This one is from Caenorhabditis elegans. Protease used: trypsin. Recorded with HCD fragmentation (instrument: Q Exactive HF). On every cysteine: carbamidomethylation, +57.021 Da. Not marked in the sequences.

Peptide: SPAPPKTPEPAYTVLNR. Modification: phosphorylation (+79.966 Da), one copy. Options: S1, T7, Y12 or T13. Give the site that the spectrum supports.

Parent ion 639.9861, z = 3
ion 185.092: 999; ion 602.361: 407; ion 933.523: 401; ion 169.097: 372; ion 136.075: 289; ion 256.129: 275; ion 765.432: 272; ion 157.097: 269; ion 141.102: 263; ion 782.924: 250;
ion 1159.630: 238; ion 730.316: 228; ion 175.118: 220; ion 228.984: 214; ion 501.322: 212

The assignment to T7 agrees with y6 at 765.432, y8 at 933.523 and y10 at 1159.630, while the assignment to Y12 does not. Localization to T7 is in line with b2 at 185.092 and b3 at 256.129; localization to S1 is not. Putting the modification on T7 matches y5 at 602.361, y6 at 765.432 and y8 at 933.523; putting it on T13 does not. Assigned site T7: SPAPPKT[+79.9663]PEPAYTVLNR.

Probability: 99%
Fragment matches:
185.09  b2
602.36  y5
933.52  y8
169.10  int PA
136.08  imm. Y
256.13  b3
765.43  y6
157.10  a2
141.10  int PA-CO
782.92  y14-H3PO4++
1159.63  y10
730.32  int PPKT[+79.9663]PE
175.12  y1
501.32  y4